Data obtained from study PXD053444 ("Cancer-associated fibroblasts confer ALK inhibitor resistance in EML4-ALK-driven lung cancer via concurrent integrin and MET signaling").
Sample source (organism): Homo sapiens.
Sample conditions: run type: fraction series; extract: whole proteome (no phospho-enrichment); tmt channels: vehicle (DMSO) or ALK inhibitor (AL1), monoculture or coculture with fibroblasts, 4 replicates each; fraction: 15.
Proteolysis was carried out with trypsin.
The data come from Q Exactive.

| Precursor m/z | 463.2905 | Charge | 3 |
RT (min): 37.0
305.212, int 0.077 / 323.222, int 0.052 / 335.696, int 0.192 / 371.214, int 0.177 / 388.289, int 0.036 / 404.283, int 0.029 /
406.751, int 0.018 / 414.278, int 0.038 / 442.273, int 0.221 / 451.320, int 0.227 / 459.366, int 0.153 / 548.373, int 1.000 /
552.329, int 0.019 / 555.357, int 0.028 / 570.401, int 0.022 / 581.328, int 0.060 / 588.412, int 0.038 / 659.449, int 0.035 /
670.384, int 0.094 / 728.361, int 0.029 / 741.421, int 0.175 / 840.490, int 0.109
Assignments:
- intact tag, 305.212
- b3++, 335.696
- b4++, 371.214
- a1+, 414.278
- b1+, 442.273
- y1+, 451.320
- y2+, 548.373
- b2+, 555.357
- b3+, 670.384
- b4+, 741.421
- b5+, 840.490
Peptide: (+304.21)-HLDAVPK(+304.21) [almost certain]
PTMs: a TMTpro tag on the N-terminus and a TMTpro tag on K7 | Formula: C51[13C]14H108N12[15N]4O16 | Monoisotopic mass: 1386.8480 Da | Mass error: +1.2 ppm | Bonds covered: 6 of 6 | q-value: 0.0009 | Organism: Homo sapiens | Measured neutral mass: 1386.850 Da